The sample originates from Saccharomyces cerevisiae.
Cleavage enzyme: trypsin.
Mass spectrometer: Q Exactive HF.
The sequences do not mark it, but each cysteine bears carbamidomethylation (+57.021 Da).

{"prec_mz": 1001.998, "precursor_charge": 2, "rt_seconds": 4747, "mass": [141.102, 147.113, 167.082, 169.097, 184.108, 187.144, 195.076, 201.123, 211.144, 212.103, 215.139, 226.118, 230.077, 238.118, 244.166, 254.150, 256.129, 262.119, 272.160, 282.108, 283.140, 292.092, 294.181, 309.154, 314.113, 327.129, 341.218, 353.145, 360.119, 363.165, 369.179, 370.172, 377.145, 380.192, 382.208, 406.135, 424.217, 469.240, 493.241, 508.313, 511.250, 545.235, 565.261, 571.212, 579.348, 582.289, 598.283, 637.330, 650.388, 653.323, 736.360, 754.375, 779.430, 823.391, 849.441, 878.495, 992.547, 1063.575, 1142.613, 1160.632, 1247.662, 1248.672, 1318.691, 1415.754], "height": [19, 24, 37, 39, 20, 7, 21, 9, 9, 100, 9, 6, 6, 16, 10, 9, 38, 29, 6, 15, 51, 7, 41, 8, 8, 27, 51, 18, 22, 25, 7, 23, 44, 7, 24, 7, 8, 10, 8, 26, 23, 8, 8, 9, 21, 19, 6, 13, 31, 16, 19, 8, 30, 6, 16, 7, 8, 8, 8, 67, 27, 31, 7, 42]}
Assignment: FNDPNPASPANVEAATLFK - 99%
Modifications: none; Molecular formula: C90H135N23O29; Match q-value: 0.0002; Taxon: Saccharomyces cerevisiae; Termini: one end was not made by the enzyme
Annotation: y1+ 147.113 | y2+ 294.181 | y4+ 508.313 | y5+ 579.348 | y6+ 650.388 | y7+ 779.430 | y8+ 878.495 | y9+ 992.547 | y10+ 1063.575 | y11+ 1160.632 | y12+ 1247.662 | y13+ 1318.691 | y14+ 1415.754 | b2+ 262.119 | b3+ 377.145 | y11-H2O+ 1142.613 | b3-NH3+ 360.119 | b5-NH3+ 571.212 | internal-PAS-H2O 238.118 | internal-PAS 256.129 | internal-NPA 283.140 | internal-PNP 309.154 | internal-NDP 327.129 | internal-NPAS 370.172 | internal-PNPA 380.192 | internal-PANV 382.208 | internal-PASPA 424.217 | internal-PANVE 511.250 | internal-PANVEA 582.289 | y12+ M+1 1248.672